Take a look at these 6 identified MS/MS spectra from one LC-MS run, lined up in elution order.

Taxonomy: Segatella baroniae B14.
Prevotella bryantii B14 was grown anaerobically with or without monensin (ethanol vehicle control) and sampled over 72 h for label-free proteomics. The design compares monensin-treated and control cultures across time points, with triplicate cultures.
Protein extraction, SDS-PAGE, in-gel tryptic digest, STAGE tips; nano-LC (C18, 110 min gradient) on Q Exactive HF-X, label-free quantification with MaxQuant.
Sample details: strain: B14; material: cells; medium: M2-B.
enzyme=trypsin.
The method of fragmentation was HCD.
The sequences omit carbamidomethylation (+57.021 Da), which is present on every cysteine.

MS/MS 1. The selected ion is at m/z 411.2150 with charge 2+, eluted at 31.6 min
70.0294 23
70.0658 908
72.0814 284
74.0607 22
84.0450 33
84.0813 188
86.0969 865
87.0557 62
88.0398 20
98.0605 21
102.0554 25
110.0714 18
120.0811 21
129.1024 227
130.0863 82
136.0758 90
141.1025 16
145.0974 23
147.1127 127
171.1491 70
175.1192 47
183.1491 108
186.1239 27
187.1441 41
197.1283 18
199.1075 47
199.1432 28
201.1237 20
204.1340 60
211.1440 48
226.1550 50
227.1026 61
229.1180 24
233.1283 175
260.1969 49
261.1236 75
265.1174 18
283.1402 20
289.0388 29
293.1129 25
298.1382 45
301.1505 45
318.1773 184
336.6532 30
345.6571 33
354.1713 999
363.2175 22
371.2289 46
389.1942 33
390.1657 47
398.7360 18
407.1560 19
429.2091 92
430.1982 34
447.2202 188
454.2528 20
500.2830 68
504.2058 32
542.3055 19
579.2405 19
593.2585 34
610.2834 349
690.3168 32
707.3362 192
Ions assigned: 147.1127 y1; 204.1340 y2; 318.1773 y3; 447.2202 y4; 610.2834 y5; 707.3362 y6; 354.1713 y6 2+; 211.1440 b2; 129.1024 y1-H2O; 130.0863 y1-NH3; 186.1239 y2-H2O; 301.1505 y3-NH3; 429.2091 y4-H2O; 430.1982 y4-NH3; 593.2585 y5-NH3; 345.6571 y6-NH3 2+; 183.1491 a2; 233.1283 PY-CO internal; 261.1236 PY internal; 265.1174 YE-CO internal; 293.1129 YE internal; 390.1657 PYE internal; 407.1560 YEN internal; 504.2058 PYEN internal; 70.0658 immonium P; 84.0450 immonium E-H2O; 84.0813 immonium K-NH3; 86.0969 immonium L/I; 87.0557 immonium N; 102.0554 immonium E; 136.0758 immonium Y
Call: LPYENGK isolated at M+1
Certainty: almost certain, 99%
Theoretical neutral mass: 819.4127 Da
Share of listed intensity explained: 81%
Bond coverage: 6 of 6
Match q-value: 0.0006

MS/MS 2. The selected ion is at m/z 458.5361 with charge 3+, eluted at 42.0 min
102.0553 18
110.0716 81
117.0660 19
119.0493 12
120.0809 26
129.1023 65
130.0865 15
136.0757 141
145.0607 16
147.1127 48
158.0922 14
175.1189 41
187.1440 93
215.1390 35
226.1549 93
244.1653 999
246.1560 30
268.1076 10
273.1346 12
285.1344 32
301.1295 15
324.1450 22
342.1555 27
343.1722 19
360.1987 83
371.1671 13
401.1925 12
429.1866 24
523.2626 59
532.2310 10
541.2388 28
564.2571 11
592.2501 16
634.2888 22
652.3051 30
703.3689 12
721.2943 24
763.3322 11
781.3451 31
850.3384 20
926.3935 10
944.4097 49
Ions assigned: 175.1189 y1; 246.1560 y2; 360.1987 y3; 523.2626 y4; 652.3051 y5; 781.3451 y6; 944.4097 y7; 541.2388 y8 2+; 145.0607 b2; 429.1866 b4; 592.2501 b5; 721.2943 b6; 850.3384 b7; 158.0922 y1-NH3; 343.1722 y3-NH3; 634.2888 y5-H2O; 763.3322 y6-H2O; 926.3935 y7-H2O; 532.2310 y8-H2O 2+; 117.0660 a2; 401.1925 a4; 564.2571 a5; 342.1555 GFH internal; 102.0553 immonium E; 110.0716 immonium H; 120.0809 immonium F; 136.0757 immonium Y
Call: SGFHYEEYNAR isolated at M+1
Certainty: almost certain, 99%
Theoretical neutral mass: 1371.5844 Da
Share of listed intensity explained: 37%
Bond coverage: 9 of 10
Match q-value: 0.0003

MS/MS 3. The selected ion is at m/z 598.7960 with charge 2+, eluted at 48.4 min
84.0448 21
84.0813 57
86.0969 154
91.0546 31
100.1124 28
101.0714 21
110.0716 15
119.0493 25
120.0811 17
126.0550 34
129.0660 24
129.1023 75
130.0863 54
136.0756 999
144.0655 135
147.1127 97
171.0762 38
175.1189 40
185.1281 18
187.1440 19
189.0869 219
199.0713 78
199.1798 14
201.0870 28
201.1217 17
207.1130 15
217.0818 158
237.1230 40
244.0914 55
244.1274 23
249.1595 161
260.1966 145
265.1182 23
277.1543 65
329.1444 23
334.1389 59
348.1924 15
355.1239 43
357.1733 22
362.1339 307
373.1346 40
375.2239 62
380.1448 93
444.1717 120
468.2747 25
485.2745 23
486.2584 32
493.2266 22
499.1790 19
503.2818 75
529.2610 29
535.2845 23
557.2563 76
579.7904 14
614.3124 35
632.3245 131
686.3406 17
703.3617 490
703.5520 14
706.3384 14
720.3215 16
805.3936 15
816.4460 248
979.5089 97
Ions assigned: 147.1127 y1; 260.1966 y2; 375.2239 y3; 503.2818 y4; 632.3245 y5; 703.3617 y6; 816.4460 y7; 979.5089 y8; 217.0818 b2; 380.1448 b3; 493.2266 b4; 129.1023 y1-H2O; 130.0863 y1-NH3; 485.2745 y4-H2O; 486.2584 y4-NH3; 614.3124 y5-H2O; 686.3406 y6-NH3; 199.0713 b2-H2O; 362.1339 b3-H2O; 189.0869 a2; 185.1281 LA internal; 201.0870 AE internal; 237.1230 TY-CO internal; 244.0914 QD internal; 249.1595 YL-CO internal; 265.1182 TY internal; 277.1543 YL internal; 329.1444 AEQ internal; 348.1924 YLA internal; 355.1239 EQD-H2O internal; 373.1346 EQD internal; 444.1717 AEQD internal; 84.0448 immonium E-H2O; 84.0813 immonium K-NH3; 86.0969 immonium L/I; 101.0714 immonium Q; 136.0756 immonium Y
Call: DTYLAEQDIK isolated at M+1
Certainty: almost certain, 99%
Theoretical neutral mass: 1194.5768 Da
Share of listed intensity explained: 84%
Bond coverage: 8 of 9
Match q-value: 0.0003

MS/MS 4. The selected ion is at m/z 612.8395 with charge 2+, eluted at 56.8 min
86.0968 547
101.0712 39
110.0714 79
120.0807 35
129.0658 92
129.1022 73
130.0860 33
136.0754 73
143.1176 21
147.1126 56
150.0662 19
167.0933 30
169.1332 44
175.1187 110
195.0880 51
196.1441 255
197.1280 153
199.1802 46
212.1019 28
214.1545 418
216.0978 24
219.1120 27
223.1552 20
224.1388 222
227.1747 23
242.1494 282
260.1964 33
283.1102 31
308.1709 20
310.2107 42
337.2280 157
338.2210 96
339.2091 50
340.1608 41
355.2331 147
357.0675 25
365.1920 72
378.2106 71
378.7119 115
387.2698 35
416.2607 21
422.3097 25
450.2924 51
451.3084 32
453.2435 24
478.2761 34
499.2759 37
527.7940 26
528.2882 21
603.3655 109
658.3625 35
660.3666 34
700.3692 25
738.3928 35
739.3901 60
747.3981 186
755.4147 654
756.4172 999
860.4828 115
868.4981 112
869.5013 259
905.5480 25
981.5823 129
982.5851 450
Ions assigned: 175.1187 y1; 387.2698 y3; 660.3666 y6; 747.3981 y7; 860.4828 y8; 499.2759 y9 2+; 365.1920 b4; 478.2761 b5; 143.1176 a2; 86.0968 immonium L/I; 110.0714 immonium H
Call: GLGHISTGDVLR
Certainty: highly likely, 85%
Theoretical neutral mass: 1223.6622 Da
Share of listed intensity explained: 18%
Bond coverage: 6 of 11
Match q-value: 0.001
Peptide ends: one end was not made by the enzyme

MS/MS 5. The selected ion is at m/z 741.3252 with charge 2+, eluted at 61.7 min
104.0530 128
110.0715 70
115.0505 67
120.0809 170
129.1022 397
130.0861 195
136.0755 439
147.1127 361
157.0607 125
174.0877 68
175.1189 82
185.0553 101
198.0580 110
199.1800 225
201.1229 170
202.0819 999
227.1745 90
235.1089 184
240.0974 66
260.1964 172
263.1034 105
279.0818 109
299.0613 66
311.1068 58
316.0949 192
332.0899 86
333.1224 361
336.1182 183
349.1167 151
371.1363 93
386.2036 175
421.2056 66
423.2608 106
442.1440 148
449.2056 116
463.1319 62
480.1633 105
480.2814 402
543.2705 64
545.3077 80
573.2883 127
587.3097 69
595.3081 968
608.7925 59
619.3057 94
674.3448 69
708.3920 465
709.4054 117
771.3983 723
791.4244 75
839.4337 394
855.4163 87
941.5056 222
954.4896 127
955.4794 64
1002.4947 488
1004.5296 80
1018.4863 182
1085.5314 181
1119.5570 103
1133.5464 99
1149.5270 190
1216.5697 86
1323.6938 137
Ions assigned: 147.1127 y1; 260.1964 y2; 423.2608 y3; 480.2814 y4; 595.3081 y5; 708.3920 y6; 839.4337 y7; 1002.4947 y8; 1149.5270 y9; 202.0819 b2; 333.1224 b3; 129.1022 y1-H2O; 130.0861 y1-NH3; 1085.5314 y9-CH4SO; 1216.5697 y10-CH4SO; 185.0553 b2-NH3; 316.0949 b3-NH3; 463.1319 b4-NH3; 174.0877 a2; 279.0818 MM(ox) internal; 311.1068 M(ox)Y internal; 336.1182 N(deam)GY internal; 442.1440 MM(ox)Y internal; 449.2056 IN(deam)GY internal; 104.0530 immonium M; 136.0755 immonium Y
Call: SNMM(ox)YMIN(deam)GYIK
Certainty: highly likely, 90%
Lower-ranked matches: SNM(ox)MYMIN(deam)GYIK - less likely, 5%
The doubt is over which residue is modified.
Theoretical neutral mass: 1480.6400 Da
Share of listed intensity explained: 61%
Bond coverage: 10 of 11
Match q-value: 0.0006

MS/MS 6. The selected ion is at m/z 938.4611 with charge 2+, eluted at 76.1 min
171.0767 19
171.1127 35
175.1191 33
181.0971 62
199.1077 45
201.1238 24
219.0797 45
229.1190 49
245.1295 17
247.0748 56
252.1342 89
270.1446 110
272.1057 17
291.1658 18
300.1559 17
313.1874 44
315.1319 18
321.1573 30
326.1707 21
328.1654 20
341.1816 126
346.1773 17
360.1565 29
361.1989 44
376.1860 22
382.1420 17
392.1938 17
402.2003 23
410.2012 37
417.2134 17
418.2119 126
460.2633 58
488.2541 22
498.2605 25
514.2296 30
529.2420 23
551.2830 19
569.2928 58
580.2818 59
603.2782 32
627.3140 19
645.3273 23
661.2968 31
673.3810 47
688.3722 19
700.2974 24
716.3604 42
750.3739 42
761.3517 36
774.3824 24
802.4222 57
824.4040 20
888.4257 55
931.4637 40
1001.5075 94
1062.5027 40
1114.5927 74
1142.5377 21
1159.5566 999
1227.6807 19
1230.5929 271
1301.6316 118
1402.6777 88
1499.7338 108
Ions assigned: 175.1191 y1; 361.1989 y2; 460.2633 y3; 673.3810 y5; 802.4222 y6; 931.4637 y7; 1062.5027 y8; 1159.5566 y9; 580.2818 y9 2+; 1230.5929 y10; 1301.6316 y11; 1402.6777 y12; 1499.7338 y13; 750.3739 y13 2+; 229.1190 b2; 376.1860 b3; 645.3273 b6; 716.3604 b7; 1142.5377 y9-NH3; 627.3140 b6-H2O; 201.1238 a2; 171.1127 PT-CO internal; 181.0971 PT-H2O internal; 199.1077 PT internal; 245.1295 FP internal; 252.1342 PTA-H2O internal; 270.1446 PTA internal; 313.1874 NVV internal; 328.1654 FPT-H2O internal; 341.1816 PTAA internal; 346.1773 FPT internal; 360.1565 DFP internal; 417.2134 FPTA internal; 700.2974 PMEENV internal
Call: LDFPTAAPMEENVVWR isolated at M+1
Certainty: almost certain, 99%
Theoretical neutral mass: 1873.9033 Da
Share of listed intensity explained: 73%
Bond coverage: 13 of 15
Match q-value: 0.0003